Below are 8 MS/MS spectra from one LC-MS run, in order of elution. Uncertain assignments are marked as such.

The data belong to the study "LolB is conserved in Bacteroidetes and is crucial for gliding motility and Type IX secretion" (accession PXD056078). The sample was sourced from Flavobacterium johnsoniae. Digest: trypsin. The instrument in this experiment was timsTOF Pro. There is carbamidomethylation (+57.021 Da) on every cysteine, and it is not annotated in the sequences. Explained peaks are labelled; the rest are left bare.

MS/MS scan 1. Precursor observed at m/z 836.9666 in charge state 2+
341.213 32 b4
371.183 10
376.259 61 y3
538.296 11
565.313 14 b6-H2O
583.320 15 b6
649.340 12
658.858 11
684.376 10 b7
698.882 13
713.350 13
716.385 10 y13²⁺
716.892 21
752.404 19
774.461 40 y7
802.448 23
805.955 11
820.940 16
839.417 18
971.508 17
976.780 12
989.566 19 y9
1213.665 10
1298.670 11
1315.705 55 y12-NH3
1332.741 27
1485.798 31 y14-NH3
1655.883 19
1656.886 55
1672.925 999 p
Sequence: AVAVQNTNTAEVVTKK
Confidence: high

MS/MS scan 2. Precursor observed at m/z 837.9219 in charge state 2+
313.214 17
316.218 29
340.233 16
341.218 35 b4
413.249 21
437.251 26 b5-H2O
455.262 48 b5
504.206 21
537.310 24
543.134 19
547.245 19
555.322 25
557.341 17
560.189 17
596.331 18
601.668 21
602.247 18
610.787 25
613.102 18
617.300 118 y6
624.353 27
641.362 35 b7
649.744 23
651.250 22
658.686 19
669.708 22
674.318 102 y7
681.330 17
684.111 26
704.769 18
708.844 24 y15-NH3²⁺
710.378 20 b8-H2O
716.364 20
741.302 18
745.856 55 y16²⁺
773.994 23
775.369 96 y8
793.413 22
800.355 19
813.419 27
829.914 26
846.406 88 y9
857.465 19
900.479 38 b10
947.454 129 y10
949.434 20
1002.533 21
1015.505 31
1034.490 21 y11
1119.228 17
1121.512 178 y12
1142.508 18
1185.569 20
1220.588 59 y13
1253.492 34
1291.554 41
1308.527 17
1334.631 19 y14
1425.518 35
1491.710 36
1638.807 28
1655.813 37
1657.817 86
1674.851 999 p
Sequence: IAGVNVSSTATGPNGSSR
Confidence: very high

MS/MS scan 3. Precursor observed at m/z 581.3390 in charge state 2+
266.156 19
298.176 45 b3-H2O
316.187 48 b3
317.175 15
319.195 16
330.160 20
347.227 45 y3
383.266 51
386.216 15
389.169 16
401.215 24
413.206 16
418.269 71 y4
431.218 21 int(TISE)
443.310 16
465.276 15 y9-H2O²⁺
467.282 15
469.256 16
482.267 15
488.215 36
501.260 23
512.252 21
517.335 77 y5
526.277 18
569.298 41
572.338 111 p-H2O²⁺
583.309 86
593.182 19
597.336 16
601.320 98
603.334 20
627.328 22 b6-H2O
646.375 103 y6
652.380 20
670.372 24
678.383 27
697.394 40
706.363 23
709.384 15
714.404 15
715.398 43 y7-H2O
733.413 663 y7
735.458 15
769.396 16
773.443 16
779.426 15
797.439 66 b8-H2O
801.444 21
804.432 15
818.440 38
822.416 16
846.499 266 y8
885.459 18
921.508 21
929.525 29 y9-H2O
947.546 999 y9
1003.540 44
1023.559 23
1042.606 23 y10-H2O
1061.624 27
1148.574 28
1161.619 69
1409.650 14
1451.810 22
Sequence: TITISEVAISK
Confidence: very high

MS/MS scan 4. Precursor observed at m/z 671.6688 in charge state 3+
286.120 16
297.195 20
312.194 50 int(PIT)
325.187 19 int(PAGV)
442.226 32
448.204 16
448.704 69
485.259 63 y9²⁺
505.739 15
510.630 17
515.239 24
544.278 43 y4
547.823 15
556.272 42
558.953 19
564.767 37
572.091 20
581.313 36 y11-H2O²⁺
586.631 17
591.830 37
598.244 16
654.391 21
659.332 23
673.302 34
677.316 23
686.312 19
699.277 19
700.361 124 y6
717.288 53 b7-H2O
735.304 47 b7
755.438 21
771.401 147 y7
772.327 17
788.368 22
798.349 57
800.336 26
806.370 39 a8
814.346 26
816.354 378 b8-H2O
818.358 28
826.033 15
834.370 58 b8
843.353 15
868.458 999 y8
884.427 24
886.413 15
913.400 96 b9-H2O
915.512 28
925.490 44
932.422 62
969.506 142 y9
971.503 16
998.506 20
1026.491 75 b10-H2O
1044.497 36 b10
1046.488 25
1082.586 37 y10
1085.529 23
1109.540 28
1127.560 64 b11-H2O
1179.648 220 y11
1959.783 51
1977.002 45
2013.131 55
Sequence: MAQTTSDVPITPAGVYSFK
Confidence: high

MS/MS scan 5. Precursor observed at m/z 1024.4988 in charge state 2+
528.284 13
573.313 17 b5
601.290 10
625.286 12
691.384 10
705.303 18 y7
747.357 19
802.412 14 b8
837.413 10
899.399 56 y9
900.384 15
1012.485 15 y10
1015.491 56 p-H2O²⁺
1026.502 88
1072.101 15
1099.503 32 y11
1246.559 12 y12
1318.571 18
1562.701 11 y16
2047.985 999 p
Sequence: MQLLSSAAFSLGHGGNDSQK
Confidence: high

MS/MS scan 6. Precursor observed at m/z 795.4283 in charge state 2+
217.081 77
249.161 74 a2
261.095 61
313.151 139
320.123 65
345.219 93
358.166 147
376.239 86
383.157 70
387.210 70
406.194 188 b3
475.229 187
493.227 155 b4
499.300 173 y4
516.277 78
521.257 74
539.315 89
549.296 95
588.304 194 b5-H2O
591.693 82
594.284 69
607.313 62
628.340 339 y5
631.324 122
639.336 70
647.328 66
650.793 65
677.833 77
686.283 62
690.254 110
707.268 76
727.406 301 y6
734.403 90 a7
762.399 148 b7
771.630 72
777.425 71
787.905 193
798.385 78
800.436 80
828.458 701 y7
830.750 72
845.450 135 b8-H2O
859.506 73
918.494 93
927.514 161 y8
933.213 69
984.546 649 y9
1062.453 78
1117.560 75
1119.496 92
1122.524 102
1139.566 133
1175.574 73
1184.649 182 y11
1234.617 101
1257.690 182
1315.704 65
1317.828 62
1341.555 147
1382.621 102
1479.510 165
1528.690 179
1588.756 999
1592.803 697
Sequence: YIESLGVTVEPNLR
Confidence: very high

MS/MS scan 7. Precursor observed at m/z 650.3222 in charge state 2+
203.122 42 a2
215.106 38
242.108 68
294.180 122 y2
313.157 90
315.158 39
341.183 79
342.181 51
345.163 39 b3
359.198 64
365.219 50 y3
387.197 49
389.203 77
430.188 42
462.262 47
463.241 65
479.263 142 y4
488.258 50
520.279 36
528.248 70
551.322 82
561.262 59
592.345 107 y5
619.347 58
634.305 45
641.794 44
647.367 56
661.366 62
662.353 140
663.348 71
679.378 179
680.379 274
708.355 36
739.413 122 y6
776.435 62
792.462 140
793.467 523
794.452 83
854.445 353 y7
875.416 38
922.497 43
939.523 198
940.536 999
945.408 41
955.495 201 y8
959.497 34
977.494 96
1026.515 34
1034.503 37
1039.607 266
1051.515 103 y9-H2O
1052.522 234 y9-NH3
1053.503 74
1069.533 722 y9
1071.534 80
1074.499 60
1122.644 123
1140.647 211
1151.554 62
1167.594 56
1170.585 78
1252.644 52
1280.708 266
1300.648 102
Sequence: MVNTDFINAFK
Confidence: very high
Further peaks fit a co-eluting peptide: SATVFLQSVAFK, charge 2, m/z 649.36; its peaks: 551.322 y5, 619.347 b6, 679.378 y6, 792.462 y7

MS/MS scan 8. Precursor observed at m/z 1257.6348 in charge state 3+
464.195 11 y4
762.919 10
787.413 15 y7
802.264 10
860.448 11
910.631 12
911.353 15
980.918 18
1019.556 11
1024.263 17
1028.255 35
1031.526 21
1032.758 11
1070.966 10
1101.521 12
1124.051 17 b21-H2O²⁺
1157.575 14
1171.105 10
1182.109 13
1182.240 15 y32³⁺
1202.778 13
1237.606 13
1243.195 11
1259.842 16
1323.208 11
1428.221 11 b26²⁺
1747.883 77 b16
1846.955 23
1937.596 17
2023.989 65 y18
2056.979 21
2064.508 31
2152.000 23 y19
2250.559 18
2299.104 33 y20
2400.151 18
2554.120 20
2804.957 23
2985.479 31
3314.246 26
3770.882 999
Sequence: IIAGVDKNYQGDVVFQPGYTVGYLEQEPILDDSK
Confidence: low